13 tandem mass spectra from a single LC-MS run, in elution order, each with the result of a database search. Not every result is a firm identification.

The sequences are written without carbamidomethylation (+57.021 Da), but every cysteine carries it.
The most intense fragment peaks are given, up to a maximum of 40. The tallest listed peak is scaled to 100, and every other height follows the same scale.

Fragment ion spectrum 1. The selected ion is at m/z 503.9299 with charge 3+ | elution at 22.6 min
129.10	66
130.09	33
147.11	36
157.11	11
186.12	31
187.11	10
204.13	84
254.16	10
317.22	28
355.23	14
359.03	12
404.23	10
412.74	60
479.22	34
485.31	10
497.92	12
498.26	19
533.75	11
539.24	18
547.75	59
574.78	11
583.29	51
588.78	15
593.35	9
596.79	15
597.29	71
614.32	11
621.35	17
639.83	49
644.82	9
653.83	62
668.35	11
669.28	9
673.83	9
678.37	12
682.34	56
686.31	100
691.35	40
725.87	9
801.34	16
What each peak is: 147.11 [y1], 204.13 [y2], 317.22 [y3], 355.23 [y6²⁺], 412.74 [y7²⁺], 254.16 [b2], 686.31 [b6], 801.34 [b7], 479.22 [b8²⁺], 547.75 [b9²⁺], 597.29 [b10²⁺], 653.83 [b11²⁺], 682.34 [b12²⁺], 129.10 [y1-H2O], 130.09 [y1-NH3], 186.12 [y2-H2O], 187.11 [y2-NH3], 404.23 [y7-NH3²⁺], 669.28 [b6-NH3], 539.24 [b9-NH3²⁺], 588.78 [b10-NH3²⁺], 644.82 [b11-H2O²⁺], 673.83 [b12-NH3²⁺], 497.92 [precursor-H2O³⁺], 498.26 [precursor-NH3³⁺]
Peptide candidates:
1. RPETSDDRHVLGK - firm
Chemical formula: C62H104N22O22 | Bond coverage: 8 of 12 | Neutral mass: 1508.768 Da | Order not shown by the fragments: R1-P2, E3-D6

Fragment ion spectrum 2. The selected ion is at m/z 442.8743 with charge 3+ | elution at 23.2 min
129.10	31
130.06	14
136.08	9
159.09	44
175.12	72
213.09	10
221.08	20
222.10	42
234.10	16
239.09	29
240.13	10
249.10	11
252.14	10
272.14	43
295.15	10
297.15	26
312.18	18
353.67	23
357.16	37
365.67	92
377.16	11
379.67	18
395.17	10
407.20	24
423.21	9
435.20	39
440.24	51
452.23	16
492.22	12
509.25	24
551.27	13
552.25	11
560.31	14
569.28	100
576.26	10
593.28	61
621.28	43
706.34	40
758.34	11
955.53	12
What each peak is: 175.12 [y1], 312.18 [y2], 440.24 [y3], 569.28 [y4], 706.34 [y5], 353.67 [y5²⁺], 272.14 [b2], 435.20 [b3], 621.28 [b4], 758.34 [b5], 379.67 [b5²⁺], 295.15 [y2-NH3], 423.21 [y3-NH3], 551.27 [y4-H2O], 552.25 [y4-NH3], 407.20 [a3], 593.28 [a4], 377.16 [int. HEQ-H2O], 395.17 [int. HEQ], 136.08 [immonium Y], 159.09 [immonium W]
Peptide candidates:
1. RDYWHEQHR - firm
Chemical formula: C58H79N21O16 | Bond coverage: 7 of 8 | Neutral mass: 1325.601 Da | Order not shown by the fragments: R1-D2

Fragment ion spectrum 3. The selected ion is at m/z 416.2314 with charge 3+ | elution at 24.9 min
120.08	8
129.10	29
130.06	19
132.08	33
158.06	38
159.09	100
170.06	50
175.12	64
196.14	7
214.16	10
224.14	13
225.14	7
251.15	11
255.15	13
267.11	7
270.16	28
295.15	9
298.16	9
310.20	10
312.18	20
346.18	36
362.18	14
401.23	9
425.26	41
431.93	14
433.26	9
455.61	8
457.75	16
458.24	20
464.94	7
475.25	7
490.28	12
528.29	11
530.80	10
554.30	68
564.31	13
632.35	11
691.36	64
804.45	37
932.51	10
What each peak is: 175.12 [y1], 312.18 [y2], 425.26 [y3], 554.30 [y4], 691.36 [y5], 346.18 [y5²⁺], 804.45 [y6], 932.51 [y7], 530.80 [y8²⁺], 295.15 [y2-NH3], 457.75 [y7-H2O²⁺], 458.24 [y7-NH3²⁺], 298.16 [b2-NH3], 251.15 [int. LH], 267.11 [int. HE], 159.09 [immonium W]
Peptide candidates:
1. WKQLHELHR - firm
Chemical formula: C57H87N19O13 | Bond coverage: 8 of 8 | Neutral mass: 1245.672 Da | Order not shown by the fragments: none

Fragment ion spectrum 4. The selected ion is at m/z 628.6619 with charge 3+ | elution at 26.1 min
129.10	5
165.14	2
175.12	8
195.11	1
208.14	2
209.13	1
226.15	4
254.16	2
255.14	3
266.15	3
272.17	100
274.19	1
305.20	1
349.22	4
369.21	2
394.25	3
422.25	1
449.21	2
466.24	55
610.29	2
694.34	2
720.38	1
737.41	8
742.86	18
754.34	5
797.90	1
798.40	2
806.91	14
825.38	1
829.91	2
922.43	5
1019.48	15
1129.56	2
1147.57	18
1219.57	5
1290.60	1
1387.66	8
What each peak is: 175.12 [y1], 272.17 [y2], 737.41 [y6], 369.21 [y6²⁺], 829.91 [y16²⁺], 226.15 [b2], 1147.57 [b12], 806.91 [b16²⁺], 254.16 [y2-H2O], 255.14 [y2-NH3], 720.38 [y6-NH3], 208.14 [b2-H2O], 209.13 [b2-NH3], 305.20 [b3-H2O], 1129.56 [b12-H2O], 797.90 [b16-H2O²⁺], 798.40 [b16-NH3²⁺], 195.11 [int. PP], 266.15 [int. PPA], 466.24 [int. DPPR]
Peptide candidates:
1. KPPAPAGNGELDPPRDPR - tentative
Neutral mass: 1882.964 Da

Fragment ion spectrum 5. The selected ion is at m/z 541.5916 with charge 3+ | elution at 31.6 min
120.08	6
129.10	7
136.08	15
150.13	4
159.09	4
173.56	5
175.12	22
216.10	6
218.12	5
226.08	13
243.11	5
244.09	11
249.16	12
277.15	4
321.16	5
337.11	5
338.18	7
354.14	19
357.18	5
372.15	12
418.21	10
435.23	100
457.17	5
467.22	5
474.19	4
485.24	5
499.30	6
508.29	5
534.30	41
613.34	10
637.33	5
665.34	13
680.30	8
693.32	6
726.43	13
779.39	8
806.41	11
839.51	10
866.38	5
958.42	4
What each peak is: 175.12 [y1], 338.18 [y2], 435.23 [y3], 218.12 [y3²⁺], 534.30 [y4], 665.34 [y5], 779.39 [y6], 244.09 [b2], 372.15 [b3], 485.24 [b4], 958.42 [b9], 321.16 [y2-NH3], 418.21 [y3-NH3], 226.08 [b2-H2O], 354.14 [b3-H2O], 467.22 [b4-H2O], 216.10 [a2], 243.11 [int. NQ], 136.08 [immonium Y]
Peptide candidates:
1. ENQISGTNNMVPYR - fair
2. ENQINGTSNMVPYR - speculative
Different peptides fit this precursor.
Neutral mass: 1621.753 Da

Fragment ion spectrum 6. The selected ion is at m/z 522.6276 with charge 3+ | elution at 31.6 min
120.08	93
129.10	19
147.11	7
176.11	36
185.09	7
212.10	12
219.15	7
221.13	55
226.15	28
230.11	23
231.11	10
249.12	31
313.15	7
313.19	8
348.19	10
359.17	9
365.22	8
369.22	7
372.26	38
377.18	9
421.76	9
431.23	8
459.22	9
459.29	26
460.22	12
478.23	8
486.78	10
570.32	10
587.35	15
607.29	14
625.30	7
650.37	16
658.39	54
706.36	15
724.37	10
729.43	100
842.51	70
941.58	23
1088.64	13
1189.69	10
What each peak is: 147.11 [y1], 372.26 [y3], 459.29 [y4], 587.35 [y5], 658.39 [y6], 729.43 [y7], 365.22 [y7²⁺], 842.51 [y8], 421.76 [y8²⁺], 941.58 [y9], 1088.64 [y10], 1189.69 [y11], 249.12 [b2], 377.18 [b3], 478.23 [b4], 625.30 [b5], 724.37 [b6], 129.10 [y1-H2O], 570.32 [y5-NH3], 650.37 [y12-H2O²⁺], 231.11 [b2-H2O], 359.17 [b3-H2O], 460.22 [b4-H2O], 607.29 [b5-H2O], 706.36 [b6-H2O], 221.13 [a2], 185.09 [int. SP], 212.10 [int. TQ-H2O], 226.15 [int. PK], 230.11 [int. TQ], 313.15 [int. QSP], 313.19 [int. SPK], 348.19 [int. TFV], 120.08 [immonium F]
Peptide candidates:
1. FTQTFVLAAQSPKK - firm
Chemical formula: C73H116N18O20 | Bond coverage: 11 of 13 | Neutral mass: 1564.861 Da | Order not shown by the fragments: F1-T2, P12-K13

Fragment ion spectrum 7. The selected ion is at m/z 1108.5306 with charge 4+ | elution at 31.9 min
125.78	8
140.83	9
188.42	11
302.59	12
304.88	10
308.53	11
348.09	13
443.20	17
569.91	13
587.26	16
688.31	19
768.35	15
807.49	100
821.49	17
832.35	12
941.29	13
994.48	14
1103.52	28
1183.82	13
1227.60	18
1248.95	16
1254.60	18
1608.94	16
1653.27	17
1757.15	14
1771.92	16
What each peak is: 1653.27 [y29²⁺], 443.20 [b4], 587.26 [b6], 688.31 [b7], 768.35 [b16²⁺]
Peptide candidates:
1. ASFHSGTPPPFGGASHLYIPAPPHHHPHHHAPQQHQM(+15.99)DVR - tentative
Neutral mass: 4430.093 Da

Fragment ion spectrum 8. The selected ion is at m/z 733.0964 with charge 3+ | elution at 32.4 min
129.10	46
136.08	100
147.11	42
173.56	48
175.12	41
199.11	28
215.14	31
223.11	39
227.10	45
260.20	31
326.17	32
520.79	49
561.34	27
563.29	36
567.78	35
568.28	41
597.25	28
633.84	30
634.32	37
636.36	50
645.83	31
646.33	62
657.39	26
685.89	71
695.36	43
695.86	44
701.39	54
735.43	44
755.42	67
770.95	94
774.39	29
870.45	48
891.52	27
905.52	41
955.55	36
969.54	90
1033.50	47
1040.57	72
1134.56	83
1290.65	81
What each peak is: 147.11 [y1], 260.20 [y2], 657.39 [y6], 636.36 [b11²⁺], 685.89 [b12²⁺], 735.43 [b13²⁺], 770.95 [b14²⁺], 905.52 [b17²⁺], 969.54 [b18²⁺], 129.10 [y1-H2O]
Peptide candidates:
1. RRPHQPAFPALVVAPTAQIK - good
Chemical formula: C101H165N31O24 | Bond coverage: 7 of 19 | Neutral mass: 2196.267 Da | Order not shown by the fragments: R1-L11, P15-A17

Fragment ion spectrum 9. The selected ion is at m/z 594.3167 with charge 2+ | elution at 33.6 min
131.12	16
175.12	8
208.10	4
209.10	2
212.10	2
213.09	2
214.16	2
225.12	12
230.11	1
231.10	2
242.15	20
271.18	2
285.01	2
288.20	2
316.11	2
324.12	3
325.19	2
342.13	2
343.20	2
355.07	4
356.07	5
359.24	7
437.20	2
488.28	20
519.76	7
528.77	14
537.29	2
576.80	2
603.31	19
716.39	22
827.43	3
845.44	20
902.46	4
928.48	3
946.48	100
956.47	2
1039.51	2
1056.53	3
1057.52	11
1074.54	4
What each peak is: 175.12 [y1], 288.20 [y2], 359.24 [y3], 488.28 [y4], 603.31 [y5], 716.39 [y6], 845.44 [y7], 946.48 [y8], 1074.54 [y9], 242.15 [b2], 343.20 [b3], 271.18 [y2-NH3], 827.43 [y7-H2O], 928.48 [y8-H2O], 1056.53 [y9-H2O], 1057.52 [y9-NH3], 528.77 [y9-H2O²⁺], 225.12 [b2-NH3], 325.19 [b3-H2O], 214.16 [a2], 212.10 [int. QT-H2O], 213.09 [int. TE-H2O], 230.11 [int. QT], 231.10 [int. TE], 316.11 [int. DEA]
Peptide candidates:
1. IQTELDEALR - firm
Chemical formula: C50H86N14O19 | Bond coverage: 9 of 9 | Neutral mass: 1186.619 Da | Order not shown by the fragments: none

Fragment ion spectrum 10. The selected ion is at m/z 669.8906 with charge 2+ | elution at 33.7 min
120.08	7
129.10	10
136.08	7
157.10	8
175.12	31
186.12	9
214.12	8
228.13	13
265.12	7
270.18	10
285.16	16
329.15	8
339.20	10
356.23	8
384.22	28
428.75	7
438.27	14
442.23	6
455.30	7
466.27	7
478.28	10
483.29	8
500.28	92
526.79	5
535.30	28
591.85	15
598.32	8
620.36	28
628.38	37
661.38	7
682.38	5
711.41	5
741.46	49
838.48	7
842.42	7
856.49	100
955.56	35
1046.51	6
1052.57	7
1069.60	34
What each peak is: 175.12 [y1], 500.28 [y4], 628.38 [y5], 741.46 [y6], 856.49 [y7], 428.75 [y7²⁺], 955.56 [y8], 478.28 [y8²⁺], 1069.60 [y9], 535.30 [y9²⁺], 591.85 [y10²⁺], 620.36 [y11²⁺], 157.10 [b2], 270.18 [b3], 384.22 [b4], 483.29 [b5], 598.32 [b6], 711.41 [b7], 838.48 [y7-H2O], 1052.57 [y9-NH3], 526.79 [y9-NH3²⁺], 466.27 [b5-NH3], 129.10 [a2], 356.23 [a4], 455.30 [a5], 661.38 [precursor-NH3²⁺], 186.12 [int. NV-CO], 214.12 [int. NV], 228.13 [int. LN], 285.16 [int. GLN], 329.15 [int. NVD], 442.23 [int. LNVD]
Peptide candidates:
1. VGLNVDLKPIDR - firm
Chemical formula: C59H103N17O18 | Bond coverage: 9 of 11 | Neutral mass: 1337.767 Da | Order not shown by the fragments: P9-D11

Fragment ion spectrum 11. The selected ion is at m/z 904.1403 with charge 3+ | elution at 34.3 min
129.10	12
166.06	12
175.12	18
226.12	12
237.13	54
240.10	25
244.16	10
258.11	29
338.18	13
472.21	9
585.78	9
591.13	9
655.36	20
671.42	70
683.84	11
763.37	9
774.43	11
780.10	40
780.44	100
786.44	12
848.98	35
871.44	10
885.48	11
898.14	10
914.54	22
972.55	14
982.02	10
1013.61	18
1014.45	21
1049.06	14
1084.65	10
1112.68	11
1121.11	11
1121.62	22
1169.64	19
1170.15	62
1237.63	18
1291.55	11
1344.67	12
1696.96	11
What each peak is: 175.12 [y1], 1112.68 [y10], 1696.96 [y16], 848.98 [y16²⁺], 1049.06 [y20²⁺], 1237.63 [y23²⁺], 237.13 [b2], 338.18 [b3], 1014.45 [b9], 898.14 [precursor-H2O³⁺], 472.21 [int. PTTGD]
Peptide candidates:
1. VHTEFGEVDPTTGDIIVKDPVTGKR - good
Chemical formula: C119H192N32O40 | Bond coverage: 6 of 24 | Neutral mass: 2709.399 Da | Order not shown by the fragments: V1-H2, E4-F5, G6-D9, P10-I15, I16-K24

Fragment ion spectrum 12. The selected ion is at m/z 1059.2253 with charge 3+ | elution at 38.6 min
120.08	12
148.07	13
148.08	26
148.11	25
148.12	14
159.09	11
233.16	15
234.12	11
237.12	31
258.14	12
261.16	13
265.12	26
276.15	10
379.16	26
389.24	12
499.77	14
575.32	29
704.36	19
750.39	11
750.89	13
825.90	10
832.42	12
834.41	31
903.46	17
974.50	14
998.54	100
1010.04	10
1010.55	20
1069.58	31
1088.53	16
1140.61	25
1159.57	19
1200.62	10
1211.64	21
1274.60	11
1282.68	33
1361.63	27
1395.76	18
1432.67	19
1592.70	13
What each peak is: 998.54 [y9], 499.77 [y9²⁺], 1069.58 [y10], 1140.61 [y11], 1211.64 [y12], 1282.68 [y13], 1395.76 [y14], 261.16 [b2], 834.41 [b14²⁺], 825.90 [b14-NH3²⁺], 974.50 [b17-NH3²⁺], 233.16 [a2], 120.08 [immonium F]
Peptide candidates:
1. FIFQQINYNKDANAIIAAAAPNATRPNTK - good
Chemical formula: C142H223N41O42 | Bond coverage: 8 of 28 | Neutral mass: 3174.654 Da | Order not shown by the fragments: F1-I2, F3-A14, P21-K29

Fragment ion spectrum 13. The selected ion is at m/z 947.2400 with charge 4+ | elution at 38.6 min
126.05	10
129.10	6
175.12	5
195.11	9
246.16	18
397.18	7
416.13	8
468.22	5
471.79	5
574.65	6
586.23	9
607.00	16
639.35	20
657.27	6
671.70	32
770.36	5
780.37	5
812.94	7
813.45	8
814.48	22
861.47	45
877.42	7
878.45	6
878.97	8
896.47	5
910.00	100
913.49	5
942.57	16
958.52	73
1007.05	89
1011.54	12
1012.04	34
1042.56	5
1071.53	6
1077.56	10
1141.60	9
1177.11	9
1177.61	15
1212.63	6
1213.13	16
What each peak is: 175.12 [y1], 814.48 [y7], 942.57 [y8], 471.79 [y8²⁺], 812.94 [y14²⁺], 861.47 [y15²⁺], 574.65 [y15³⁺], 910.00 [y16²⁺], 607.00 [y16³⁺], 958.52 [y17²⁺], 639.35 [y17³⁺], 1007.05 [y18²⁺], 671.70 [y18³⁺], 1042.56 [y19²⁺], 913.49 [b8], 896.47 [b8-NH3], 195.11 [int. PP], 813.45 [y14²⁺ iso1]
Peptide candidates:
1. QKQQMGLVSGFGPDTGAAPPPPPVNAWDKPISQTLR - good
Chemical formula: C169H265N47O50S | Bond coverage: 10 of 35 | Neutral mass: 3784.931 Da | Order not shown by the fragments: Q1-V8, S9-A17, P23-D28, P30-L35

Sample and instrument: Cleaved with trypsin. Data acquired on Orbitrap Fusion.